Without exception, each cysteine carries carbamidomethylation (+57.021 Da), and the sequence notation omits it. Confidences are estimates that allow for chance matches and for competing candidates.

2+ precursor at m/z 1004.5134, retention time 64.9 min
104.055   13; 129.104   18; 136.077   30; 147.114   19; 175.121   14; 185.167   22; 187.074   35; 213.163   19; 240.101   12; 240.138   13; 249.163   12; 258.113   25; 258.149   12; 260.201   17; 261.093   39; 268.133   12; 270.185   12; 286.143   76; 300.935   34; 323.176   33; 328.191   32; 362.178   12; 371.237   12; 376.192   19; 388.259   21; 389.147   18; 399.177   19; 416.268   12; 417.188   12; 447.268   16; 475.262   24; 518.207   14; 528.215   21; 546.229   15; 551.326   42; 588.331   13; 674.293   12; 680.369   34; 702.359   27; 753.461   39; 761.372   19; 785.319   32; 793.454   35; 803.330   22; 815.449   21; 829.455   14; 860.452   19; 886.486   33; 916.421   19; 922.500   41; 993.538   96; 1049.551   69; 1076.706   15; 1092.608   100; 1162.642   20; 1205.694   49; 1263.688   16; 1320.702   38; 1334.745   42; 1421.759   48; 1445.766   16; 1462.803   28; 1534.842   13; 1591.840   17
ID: EGVMEQEIVAEIEYQLK
Reliability: confident, 99%
Competing matches: -
Modifications: none; Matched intensity: 61%; Cleavages seen: 15 of 16; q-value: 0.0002; Protein's organism: Carnobacterium maltaromaticum; Precursor neutral mass: 2007.012 Da
Interpreted peaks:
| m/z | ion |
|---|---|
| 1092.61 | y_9 |
| 993.54 | y_8 |
| 286.14 | b_3 |
| 1205.69 | y_10 |
| 1334.75 | y_11 |
| 551.33 | y_4 |
| 922.50 | y_7 |
| 261.09 | internal ME |
| 793.45 | y_6 |
| 187.07 | b_2 |
| 680.37 | y_5 |
| 785.32 | b_7-H2O |
| 136.08 | imm Y |
| 1462.80 | y_12 |
| 258.11 | internal EQ |
| 185.17 | internal IV-CO |
| 803.33 | b_7 |
| 528.22 | b_5-H2O |
| 388.26 | y_3 |
| 916.42 | b_8 |
| 147.11 | y_1 |
| 399.18 | b_4-H2O |
| 213.16 | internal IV |
| 129.10 | y_1-H2O |
| 1591.84 | y_13 |
| 260.20 | y_2 |
| 1445.77 | y_12-NH3 |
| 546.23 | b_5 |
| 104.06 | imm M |
| 240.10 | internal EQ-H2O |
| 371.24 | y_3-NH3 |
| 674.29 | b_6 |
| 258.15 | a_3 |
| 417.19 | b_4 |
| 268.13 | b_3-H2O |

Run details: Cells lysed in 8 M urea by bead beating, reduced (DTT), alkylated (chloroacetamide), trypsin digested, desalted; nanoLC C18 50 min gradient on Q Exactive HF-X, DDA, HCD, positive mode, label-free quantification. Sample details: material: bacterial cells; medium: meat simulation medium; time: exponential growth phase. The digestion used trypsin. Acquisition: HCD on Q Exactive HF-X.